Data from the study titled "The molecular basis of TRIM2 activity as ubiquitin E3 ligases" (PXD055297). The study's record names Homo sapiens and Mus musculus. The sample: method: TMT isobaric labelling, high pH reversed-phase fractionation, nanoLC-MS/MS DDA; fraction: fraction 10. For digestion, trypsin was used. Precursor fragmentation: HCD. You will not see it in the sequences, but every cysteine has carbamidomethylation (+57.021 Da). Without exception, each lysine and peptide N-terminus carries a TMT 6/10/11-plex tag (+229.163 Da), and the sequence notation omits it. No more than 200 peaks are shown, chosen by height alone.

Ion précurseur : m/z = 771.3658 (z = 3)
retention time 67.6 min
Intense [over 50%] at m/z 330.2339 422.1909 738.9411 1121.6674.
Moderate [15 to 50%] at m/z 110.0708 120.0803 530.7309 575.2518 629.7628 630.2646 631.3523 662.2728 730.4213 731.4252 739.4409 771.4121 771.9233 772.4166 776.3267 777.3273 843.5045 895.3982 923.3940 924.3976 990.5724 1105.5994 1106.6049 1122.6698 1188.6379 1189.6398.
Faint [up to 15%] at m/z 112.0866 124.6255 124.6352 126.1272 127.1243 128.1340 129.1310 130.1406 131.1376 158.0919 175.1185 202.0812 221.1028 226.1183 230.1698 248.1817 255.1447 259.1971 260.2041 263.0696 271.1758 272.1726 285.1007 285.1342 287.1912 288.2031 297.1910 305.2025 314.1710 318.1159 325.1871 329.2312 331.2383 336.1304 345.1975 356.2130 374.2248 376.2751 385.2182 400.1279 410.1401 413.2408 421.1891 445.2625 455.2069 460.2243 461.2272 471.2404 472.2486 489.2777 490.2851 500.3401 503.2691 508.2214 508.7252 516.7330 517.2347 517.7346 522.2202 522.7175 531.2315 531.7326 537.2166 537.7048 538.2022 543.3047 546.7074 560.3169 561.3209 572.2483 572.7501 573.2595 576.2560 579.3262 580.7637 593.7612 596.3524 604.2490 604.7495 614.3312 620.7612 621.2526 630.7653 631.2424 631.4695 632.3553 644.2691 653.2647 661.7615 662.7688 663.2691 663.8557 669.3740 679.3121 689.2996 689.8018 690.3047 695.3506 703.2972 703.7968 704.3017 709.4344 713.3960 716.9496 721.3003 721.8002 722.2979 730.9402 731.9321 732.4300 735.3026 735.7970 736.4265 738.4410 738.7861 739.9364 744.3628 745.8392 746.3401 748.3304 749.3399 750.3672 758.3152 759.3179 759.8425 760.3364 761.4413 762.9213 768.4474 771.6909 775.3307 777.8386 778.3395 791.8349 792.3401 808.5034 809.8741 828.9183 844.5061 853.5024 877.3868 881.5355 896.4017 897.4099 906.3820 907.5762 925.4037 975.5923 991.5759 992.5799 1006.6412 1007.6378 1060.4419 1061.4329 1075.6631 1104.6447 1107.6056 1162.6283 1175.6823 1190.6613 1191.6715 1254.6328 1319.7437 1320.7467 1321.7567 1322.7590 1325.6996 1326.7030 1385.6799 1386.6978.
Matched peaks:
175.1185: y1
288.2031: y2
489.2777: y4
560.3169: y5
631.3523: y6
730.4213: y7
843.5045: y8
990.5724: y9
1105.5994: y10
695.3506: y12(2+)
345.1975: b1
460.2243: b2
575.2518: b3
776.3267: b5
923.3940: b6
530.7309: b7(2+)
604.2490: b8(2+)
661.7615: b9(2+)
735.3026: b10(2+)
791.8349: b11(2+)
158.0919: y1-NH3
271.1758: y2-NH3
385.2182: y3-NH3
614.3312: y6-NH3
713.3960: y7-NH3
1188.6379: y11-CH4SO
1325.6996: y12-CH4SO
644.2691: b4-H2O
758.3152: b5-H2O
522.2202: b7-NH3(2+)
748.3304: a5
895.3982: a6
400.1279: internal-HM(ox)D
410.1401: internal-M(ox)DF
110.0708: immonium H
112.0866: immonium R-NH3
120.0803: immonium F
230.1698: whole tag
126.1272: reporter
127.1243: reporter
128.1340: reporter
129.1310: reporter
130.1406: reporter
131.1376: reporter
461.2272: b2 iso1
490.2851: y4 iso1
522.7175: b7-NH3(2+) iso1
531.2315: b7(2+) iso1
531.7326: b7(2+) iso2
561.3209: y5 iso1
576.2560: b3 iso1
604.7495: b8(2+) iso1
632.3553: y6 iso1
731.4252: y7 iso1
732.4300: y7 iso2
749.3399: a5 iso1
759.3179: b5-H2O iso1
777.3273: b5 iso1
792.3401: b11(2+) iso1
844.5061: y8 iso1
896.4017: a6 iso1
897.4099: a6 iso2
924.3976: b6 iso1
925.4037: b6 iso2
991.5759: y9 iso1
992.5799: y9 iso2
1106.6049: y10 iso1
1107.6056: y10 iso2
1189.6398: y11-CH4SO iso1
Possible identities:
- DDDSNFHM(ox)DFIVAASNLR (confidence 99%)
Mods: oxidation on M8
Elemental formula: C96[13C]4H151N26[15N]O34S
Bonds covered: 15 of 17
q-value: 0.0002
Residues the ladder does not order: S4-N5, S15-N16